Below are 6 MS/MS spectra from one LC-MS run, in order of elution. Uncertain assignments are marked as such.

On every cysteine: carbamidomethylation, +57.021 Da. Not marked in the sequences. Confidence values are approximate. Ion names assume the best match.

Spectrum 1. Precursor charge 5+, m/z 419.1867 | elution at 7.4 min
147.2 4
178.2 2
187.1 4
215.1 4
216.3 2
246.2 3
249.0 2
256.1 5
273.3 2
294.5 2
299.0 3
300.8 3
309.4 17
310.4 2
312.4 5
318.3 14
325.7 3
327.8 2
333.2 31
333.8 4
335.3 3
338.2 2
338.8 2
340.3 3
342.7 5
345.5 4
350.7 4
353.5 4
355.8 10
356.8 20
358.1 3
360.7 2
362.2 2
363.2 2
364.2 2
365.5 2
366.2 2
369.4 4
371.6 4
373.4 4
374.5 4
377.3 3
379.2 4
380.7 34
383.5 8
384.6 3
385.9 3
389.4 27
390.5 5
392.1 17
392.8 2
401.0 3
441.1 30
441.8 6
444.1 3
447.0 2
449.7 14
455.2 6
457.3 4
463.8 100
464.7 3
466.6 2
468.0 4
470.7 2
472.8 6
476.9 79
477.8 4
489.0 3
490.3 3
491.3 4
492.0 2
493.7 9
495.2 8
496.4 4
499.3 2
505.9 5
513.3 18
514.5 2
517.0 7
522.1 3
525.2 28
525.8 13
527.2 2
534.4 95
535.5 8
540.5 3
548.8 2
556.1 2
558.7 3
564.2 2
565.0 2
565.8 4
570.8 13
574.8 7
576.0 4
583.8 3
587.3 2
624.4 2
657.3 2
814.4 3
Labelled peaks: 355.8 (y5++); 441.1 (y7++ +GN); 476.9 (y8++ +A); 534.4 (y9++ +D); 356.8 (y9+++); 463.8 (b8++); 513.3 (b9++ +V); 570.8 (b10++ +D); 525.2 (y9-H2O++)
Peptide matches: {"LCQHGGLCVDAGNTHHCR": "very high, 99%"}
Theoretical neutral mass: 2090.8945 Da | Explained intensity: 46%

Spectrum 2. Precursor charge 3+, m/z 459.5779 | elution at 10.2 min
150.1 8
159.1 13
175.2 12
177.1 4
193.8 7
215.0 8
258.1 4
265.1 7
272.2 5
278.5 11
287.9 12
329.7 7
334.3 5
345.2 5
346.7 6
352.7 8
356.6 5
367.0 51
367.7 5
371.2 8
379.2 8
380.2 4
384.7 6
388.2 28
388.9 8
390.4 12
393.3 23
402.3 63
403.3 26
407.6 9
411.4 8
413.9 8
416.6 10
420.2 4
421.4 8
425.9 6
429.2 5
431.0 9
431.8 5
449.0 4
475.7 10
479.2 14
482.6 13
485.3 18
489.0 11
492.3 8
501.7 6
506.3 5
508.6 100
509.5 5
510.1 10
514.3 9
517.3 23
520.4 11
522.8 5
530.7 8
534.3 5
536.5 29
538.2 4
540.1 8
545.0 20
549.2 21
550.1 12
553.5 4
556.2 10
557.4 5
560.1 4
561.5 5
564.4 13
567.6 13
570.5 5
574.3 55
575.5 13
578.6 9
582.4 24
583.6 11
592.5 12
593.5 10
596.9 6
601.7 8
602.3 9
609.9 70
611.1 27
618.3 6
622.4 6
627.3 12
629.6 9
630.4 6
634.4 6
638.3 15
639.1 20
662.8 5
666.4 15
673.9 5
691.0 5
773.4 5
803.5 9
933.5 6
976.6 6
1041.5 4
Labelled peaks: 175.2 (y1 +R); 402.3 (y3 +KV); 517.3 (y4 +D); 574.3 (y5 +G); 536.5 (y9++); 609.9 (y10++ +F); 638.3 (y11++ +G); 159.1 (b2 +TG); 666.4 (b6); 803.5 (b7 +H); 431.0 (b8++ +G); 602.3 (b11++ +DKV); 393.3 (b7-H2O++); 287.9 (y5++ or b8+++); 575.5 (y5 isotope)
Peptide matches: {"TGFRFGHGDKVR": "very high, 99%"}
Theoretical neutral mass: 1375.7109 Da | Explained intensity: 30%

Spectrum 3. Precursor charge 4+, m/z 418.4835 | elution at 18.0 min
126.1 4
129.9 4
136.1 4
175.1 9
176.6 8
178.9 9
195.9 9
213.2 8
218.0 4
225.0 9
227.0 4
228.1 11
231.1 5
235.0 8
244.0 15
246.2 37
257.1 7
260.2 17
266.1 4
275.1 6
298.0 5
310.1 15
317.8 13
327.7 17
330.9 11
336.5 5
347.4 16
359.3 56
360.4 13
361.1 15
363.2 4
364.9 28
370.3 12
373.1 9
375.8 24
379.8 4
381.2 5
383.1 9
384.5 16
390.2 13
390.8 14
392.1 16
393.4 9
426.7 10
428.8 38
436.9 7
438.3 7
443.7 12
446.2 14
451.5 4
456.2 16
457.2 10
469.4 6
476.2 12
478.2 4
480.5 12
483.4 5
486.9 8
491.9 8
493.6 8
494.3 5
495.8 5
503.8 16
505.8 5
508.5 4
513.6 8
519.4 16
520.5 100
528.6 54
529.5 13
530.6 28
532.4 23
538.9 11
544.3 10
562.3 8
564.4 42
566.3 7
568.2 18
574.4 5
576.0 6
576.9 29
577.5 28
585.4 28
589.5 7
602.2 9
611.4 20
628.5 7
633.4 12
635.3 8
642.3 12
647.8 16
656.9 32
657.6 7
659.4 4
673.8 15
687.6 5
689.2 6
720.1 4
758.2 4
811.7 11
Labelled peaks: 175.1 (y1 +R); 246.2 (y2 +A); 359.3 (y3 +L); 519.4 (y4 +C); 213.2 (b2 +IV); 520.5 (b8++); 576.9 (b9++ +L); 656.9 (b10++ +C); 228.1 (y2-H2O); 360.4 (y3 isotope)
Peptide matches: {"IVRQRQEELCLAR": "very high, 99%"}
Theoretical neutral mass: 1669.9046 Da | Explained intensity: 23%

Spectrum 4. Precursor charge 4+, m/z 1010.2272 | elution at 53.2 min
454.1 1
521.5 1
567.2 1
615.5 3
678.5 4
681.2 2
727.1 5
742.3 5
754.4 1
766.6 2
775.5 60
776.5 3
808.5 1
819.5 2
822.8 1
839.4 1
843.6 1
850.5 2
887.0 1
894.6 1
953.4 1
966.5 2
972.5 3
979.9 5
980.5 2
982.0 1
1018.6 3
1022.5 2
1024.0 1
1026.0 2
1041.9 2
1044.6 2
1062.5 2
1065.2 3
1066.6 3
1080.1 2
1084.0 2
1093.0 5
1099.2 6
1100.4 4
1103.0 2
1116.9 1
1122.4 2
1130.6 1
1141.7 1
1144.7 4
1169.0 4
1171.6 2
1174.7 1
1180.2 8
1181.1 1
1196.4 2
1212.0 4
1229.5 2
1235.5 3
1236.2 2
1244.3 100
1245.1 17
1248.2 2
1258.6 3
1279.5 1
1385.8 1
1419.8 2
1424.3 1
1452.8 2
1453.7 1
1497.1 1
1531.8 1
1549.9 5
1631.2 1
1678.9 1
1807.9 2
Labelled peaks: 1549.9 (y14); 775.5 (y14++); 1093.0 (y20++); 1180.2 (y22++ +SS); 1244.3 (y23++ +E); 1084.0 (y20-H2O++)
Peptide matches: {"SGSFLYQVSTHKQSESSHGWTGPSTGVRQGSHHEQAR": "low, 60%"}

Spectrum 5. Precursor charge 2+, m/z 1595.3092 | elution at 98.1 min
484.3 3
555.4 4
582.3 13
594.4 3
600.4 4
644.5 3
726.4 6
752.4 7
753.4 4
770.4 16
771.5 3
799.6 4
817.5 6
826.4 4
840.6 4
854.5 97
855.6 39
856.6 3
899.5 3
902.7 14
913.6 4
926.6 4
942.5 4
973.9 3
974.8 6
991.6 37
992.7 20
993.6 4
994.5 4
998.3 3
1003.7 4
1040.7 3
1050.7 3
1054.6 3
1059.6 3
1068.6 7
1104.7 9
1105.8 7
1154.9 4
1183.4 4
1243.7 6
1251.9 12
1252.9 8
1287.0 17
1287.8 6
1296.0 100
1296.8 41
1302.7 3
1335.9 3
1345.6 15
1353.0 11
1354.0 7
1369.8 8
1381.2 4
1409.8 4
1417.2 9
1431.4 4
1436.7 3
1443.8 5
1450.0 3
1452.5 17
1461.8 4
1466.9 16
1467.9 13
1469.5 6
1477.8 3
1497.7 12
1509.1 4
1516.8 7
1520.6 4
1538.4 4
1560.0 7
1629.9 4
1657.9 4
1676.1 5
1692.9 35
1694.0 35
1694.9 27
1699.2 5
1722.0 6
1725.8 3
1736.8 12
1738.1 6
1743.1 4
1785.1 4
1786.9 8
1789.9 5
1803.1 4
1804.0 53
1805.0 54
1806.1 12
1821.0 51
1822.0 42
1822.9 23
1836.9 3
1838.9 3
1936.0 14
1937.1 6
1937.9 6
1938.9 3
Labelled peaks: 644.5 (y5); 854.5 (y7 +PI); 991.6 (y8 +H); 1104.7 (y9 +L); 1251.9 (y10 +F); 1466.9 (y12 +NT); 1692.9 (y14 +PE); 1821.0 (y15 +Q); 1936.0 (y16 +D); 1068.6 (y18++ +LS); 1296.0 (y22++); 1345.6 (y23++ +V); 600.4 (b7); 826.4 (b9 +PE); 1054.6 (b11 +VE); 1369.8 (b14 +LSD); 1497.7 (b15 +Q); 1938.9 (b19); 1335.9 (y11-NH3); 1803.1 (y15-H2O); 1804.0 (y15-NH3); 582.3 (b7-H2O); 855.6 (y7 isotope); 992.7 (y8 isotope); 1105.8 (y9 isotope); 1252.9 (y10 isotope); 1467.9 (y12 isotope); 1694.0 (y14 isotope); 1805.0 (y15-NH3 isotope); 1822.0 (y15 isotope); 1937.1 (y16 isotope)
Peptide matches: {"GTEAAAVPEVELSDQPENTFLHPIIQIDR": "very high, 99%"}
Theoretical neutral mass: 3188.5990 Da | Explained intensity: 62%

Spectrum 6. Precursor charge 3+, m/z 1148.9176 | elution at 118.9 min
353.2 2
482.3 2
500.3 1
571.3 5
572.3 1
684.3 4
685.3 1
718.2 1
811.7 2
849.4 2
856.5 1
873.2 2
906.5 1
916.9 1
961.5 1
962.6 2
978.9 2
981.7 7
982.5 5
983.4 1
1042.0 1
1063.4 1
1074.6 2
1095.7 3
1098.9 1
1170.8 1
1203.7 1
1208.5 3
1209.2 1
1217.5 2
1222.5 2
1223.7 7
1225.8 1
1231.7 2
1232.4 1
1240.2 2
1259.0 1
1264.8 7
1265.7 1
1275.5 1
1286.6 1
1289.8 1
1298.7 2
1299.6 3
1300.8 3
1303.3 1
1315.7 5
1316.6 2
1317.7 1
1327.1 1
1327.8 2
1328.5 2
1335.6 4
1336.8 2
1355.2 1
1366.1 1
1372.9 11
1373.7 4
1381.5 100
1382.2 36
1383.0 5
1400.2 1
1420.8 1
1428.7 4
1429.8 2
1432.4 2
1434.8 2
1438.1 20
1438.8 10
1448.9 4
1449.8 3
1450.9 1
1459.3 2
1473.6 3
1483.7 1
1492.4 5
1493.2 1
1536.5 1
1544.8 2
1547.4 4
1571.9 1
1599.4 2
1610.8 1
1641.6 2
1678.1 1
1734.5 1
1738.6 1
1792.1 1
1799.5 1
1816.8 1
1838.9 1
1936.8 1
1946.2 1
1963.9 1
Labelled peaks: 1264.8 (y12); 1434.8 (y14 +GI); 1381.5 (y26++); 1438.1 (y27++ +L); 1473.6 (y28++ +A); 571.3 (b5); 684.3 (b6 +L); 1492.4 (b28++); 1428.7 (y27-H2O++); 572.3 (b5 isotope); 685.3 (b6 isotope); 1265.7 (y12 isotope)
Peptide matches: {"[Gln->pyro-Glu]-QLQFALPDSLTTWEIQGVGISNTGICVADTVK": "high, 90%"}
Theoretical neutral mass: 3443.7283 Da | Explained intensity: 42%

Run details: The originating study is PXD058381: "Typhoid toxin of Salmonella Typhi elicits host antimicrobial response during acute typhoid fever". organism=Homo sapiens. Plasma proteomics of human participants challenged with wild-type toxigenic or toxin-negative Salmonella Typhi, compared with uninfected baseline samples. The study asks which host proteins are released in response to typhoid toxin during bacteraemia. Recorded for this sample: material: blood plasma, immunodepleted of 14 abundant proteins. Proteins were proteolysed with trypsin. Instrument: LTQ Orbitrap Elite, CID. Fragment masses are of low resolution, good to about 0.5 m/z.